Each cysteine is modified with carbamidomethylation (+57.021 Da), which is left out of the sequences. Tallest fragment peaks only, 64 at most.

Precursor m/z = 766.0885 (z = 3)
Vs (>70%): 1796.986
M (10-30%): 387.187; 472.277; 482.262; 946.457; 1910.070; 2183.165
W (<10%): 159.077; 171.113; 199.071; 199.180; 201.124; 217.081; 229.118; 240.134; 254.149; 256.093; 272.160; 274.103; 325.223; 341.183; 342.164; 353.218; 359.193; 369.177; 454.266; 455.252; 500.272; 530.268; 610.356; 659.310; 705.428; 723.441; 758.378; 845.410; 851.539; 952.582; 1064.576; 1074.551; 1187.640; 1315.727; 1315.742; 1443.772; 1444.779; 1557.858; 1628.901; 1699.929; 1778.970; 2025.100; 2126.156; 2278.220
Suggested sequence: LGTDLPAALEKLKTSVEGNSPR
Probability correct: 99%
Modified residues: none
Elemental formula: C99H170N28O34
Theoretical neutral mass: 2295.2434 Da
Cleavages seen: 18 of 21
Taxon: Nitrososphaera viennensis
Fragment annotation:
m/z 159.077: internal GT
m/z 171.113: b2
m/z 199.071: internal TD-H2O
m/z 201.124: internal DL-CO
m/z 217.081: internal TD
m/z 229.118: internal DL
m/z 240.134: internal PAA
m/z 254.149: b3-H2O
m/z 256.093: internal GTD-H2O
m/z 272.160: b3
m/z 274.103: internal GTD
m/z 353.218: internal LPAA
m/z 359.193: a4
m/z 369.177: b4-H2O
m/z 387.187: b4
m/z 472.277: a5
m/z 482.262: b5-H2O
m/z 500.272: b5
m/z 530.268: y5
m/z 610.356: internal PAALEK
m/z 659.310: y6
m/z 758.378: y7
m/z 845.410: y8
m/z 946.457: y9
m/z 1074.551: y10
m/z 1187.640: y11
m/z 1315.727: y12
m/z 1444.779: y13
m/z 1557.858: y14
m/z 1628.901: y15
m/z 1699.929: y16
m/z 1778.970: y17-H2O
m/z 1796.986: y17
m/z 1910.070: y18
m/z 2025.100: b20
m/z 2126.156: y20
m/z 2183.165: y21

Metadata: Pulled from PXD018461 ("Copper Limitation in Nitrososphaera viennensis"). Organism: Nitrososphaera viennensis EN76. Experimental condition: strain: EN76; material: cells; treatment: copper limitation (TETA chelator); time: 13 days; extract: TRIzol protein extract. Proteolytic enzyme: trypsin. The experiment used Q Exactive Plus as its mass spectrometer. Peaks come from MaxQuant's processed lists, in which most multiply charged fragments are given as 1+.